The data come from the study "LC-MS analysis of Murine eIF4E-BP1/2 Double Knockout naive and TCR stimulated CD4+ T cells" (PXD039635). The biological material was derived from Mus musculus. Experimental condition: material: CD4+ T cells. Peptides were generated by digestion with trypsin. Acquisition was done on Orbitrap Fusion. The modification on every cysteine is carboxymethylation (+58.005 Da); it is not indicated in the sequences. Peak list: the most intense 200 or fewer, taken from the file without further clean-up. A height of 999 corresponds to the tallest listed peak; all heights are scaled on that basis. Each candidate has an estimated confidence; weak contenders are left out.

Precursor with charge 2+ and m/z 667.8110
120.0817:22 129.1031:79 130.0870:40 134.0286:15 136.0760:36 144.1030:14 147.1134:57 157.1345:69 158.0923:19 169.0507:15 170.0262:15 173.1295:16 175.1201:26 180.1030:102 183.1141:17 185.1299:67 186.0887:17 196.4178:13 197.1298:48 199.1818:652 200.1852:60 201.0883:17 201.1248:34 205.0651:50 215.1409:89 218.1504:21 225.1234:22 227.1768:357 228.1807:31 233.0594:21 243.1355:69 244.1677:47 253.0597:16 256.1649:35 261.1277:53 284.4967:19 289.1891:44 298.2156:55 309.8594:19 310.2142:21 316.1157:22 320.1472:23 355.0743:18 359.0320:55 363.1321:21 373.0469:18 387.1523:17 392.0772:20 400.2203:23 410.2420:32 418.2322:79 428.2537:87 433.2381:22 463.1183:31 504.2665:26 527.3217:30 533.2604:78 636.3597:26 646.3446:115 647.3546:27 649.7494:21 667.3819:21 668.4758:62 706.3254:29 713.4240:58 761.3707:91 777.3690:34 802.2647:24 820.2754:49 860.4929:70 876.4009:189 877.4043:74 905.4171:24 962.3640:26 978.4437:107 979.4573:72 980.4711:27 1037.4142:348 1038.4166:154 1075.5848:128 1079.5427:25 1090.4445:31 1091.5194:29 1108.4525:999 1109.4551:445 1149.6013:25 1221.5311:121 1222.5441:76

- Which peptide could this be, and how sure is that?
  1. ILACDDLDEAAK	firm, 99%

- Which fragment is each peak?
  129.10 is y(1)-H2O, 130.09 is y(1)-NH3, 147.11 is y(1), 157.13 is int. LA-CO, 185.13 is int. LA, 199.18 is a(2), 200.19 is a(2) M+1, 201.09 is int. EA, 201.12 is y(2)-NH3, 205.07 is int. AC-CO, 218.15 is y(2), 227.18 is b(2), 228.18 is b(2) M+1, 233.06 is int. AC, 289.19 is y(3), 298.22 is b(3), 316.12 is int. DEA, 387.15 is int. DEAA, 392.08 is int. CDD, 400.22 is y(4)-H2O, 418.23 is y(4), 463.12 is int. ACDD, 533.26 is y(5), 646.34 is y(6), 761.37 is y(7), 876.40 is y(8), 877.40 is y(8) M+1, 1037.41 is y(9), 1038.42 is y(9) M+1, 1090.44 is y(10)-H2O, 1108.45 is y(10), 1109.46 is y(10) M+1, 1221.53 is y(11), 1222.54 is y(11) M+1
Likely also present: IM(ox)NTFSVVPSPK [z=2] - 244.17 is y(2), 261.13 is b(2), 428.25 is y(4), 527.32 is y(5), 713.42 is y(7), 860.49 is y(8), 1075.58 is y(10)